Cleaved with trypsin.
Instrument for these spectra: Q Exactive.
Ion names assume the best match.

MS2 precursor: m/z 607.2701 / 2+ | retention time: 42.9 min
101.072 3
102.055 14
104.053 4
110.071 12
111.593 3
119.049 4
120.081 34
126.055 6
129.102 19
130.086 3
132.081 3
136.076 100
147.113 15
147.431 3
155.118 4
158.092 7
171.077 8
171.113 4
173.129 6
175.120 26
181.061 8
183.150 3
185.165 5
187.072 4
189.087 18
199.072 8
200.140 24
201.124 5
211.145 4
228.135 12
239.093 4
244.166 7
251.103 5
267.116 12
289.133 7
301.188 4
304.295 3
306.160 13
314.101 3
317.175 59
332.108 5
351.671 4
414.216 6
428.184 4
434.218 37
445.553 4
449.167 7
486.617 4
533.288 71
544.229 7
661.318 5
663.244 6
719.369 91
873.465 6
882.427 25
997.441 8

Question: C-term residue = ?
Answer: The residue is arginine (R).

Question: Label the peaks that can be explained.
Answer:
101.072 → Q immonium
102.055 → a1
104.053 → M immonium
136.076 → Y immonium
158.092 → y1-NH3
175.120 → y1
189.087 → a2
199.072 → b2-H2O
200.140 → int. VQ-CO
228.135 → int. VQ
289.133 → y2-NH3
306.160 → y2
314.101 → b3-H2O
332.108 → b3
351.671 → y5-NH3²⁺
414.216 → int. WVQ
434.218 → y3
533.288 → y4
663.244 → b5-H2O
719.369 → y5
882.427 → y6
997.441 → y7

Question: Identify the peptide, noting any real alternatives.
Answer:
1. ESDYWVQMR (almost certain)

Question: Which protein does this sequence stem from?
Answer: Lipoprotein (TPE_2711, S6A292, Treponema pedis), residues 147 to 155.

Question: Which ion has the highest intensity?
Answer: The ion observed at m/z 136.076 is Y immonium. It represents the immonium ion of tyrosine.

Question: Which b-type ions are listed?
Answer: b3.